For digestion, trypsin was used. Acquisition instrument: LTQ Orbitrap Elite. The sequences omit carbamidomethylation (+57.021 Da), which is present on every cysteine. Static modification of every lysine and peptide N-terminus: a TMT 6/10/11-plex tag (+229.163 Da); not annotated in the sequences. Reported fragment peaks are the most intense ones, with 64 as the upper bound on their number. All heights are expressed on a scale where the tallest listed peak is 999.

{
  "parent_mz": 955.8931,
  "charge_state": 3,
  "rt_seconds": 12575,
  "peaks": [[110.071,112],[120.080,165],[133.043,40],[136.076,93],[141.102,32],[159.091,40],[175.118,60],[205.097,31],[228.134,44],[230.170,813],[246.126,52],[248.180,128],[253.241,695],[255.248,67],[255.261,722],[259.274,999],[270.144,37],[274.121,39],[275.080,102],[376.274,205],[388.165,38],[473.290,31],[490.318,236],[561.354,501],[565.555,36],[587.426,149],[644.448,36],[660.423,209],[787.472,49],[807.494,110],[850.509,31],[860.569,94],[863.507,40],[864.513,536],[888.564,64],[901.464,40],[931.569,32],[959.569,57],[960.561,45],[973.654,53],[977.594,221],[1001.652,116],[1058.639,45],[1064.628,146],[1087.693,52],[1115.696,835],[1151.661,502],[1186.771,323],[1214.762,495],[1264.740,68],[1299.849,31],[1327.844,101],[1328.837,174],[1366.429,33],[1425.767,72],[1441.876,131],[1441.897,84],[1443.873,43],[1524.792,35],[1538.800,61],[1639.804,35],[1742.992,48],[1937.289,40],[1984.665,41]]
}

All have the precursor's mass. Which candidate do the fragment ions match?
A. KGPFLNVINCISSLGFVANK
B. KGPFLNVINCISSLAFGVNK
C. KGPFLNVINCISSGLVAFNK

Pick A, KGPFLNVINCISSLGFVANK.

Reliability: 99%
Explained peaks:
120.080  imm(F)
133.043  imm(C(cam))
205.097  GF internal
228.134  LN internal
230.170  tag ion
246.126  CI-CO internal
274.121  CI internal
275.080  NC internal
376.274  y(1)
388.165  INC internal
473.290  y(2)-NH3
490.318  y(2)
561.354  y(3)
587.426  b(1)
644.448  b(2)
660.423  y(4)
807.494  y(5)
860.569  a(4)
864.513  y(6)
888.564  b(4)
960.561  y(7)-NH3
973.654  a(5)
977.594  y(7)
1001.652  b(5)
1064.628  y(8)
1087.693  a(6)
1115.696  b(6)
1151.661  y(9)
1186.771  a(7)
1214.762  b(7)
1264.740  y(10)
1299.849  a(8)
1327.844  b(8)
1441.897  b(9)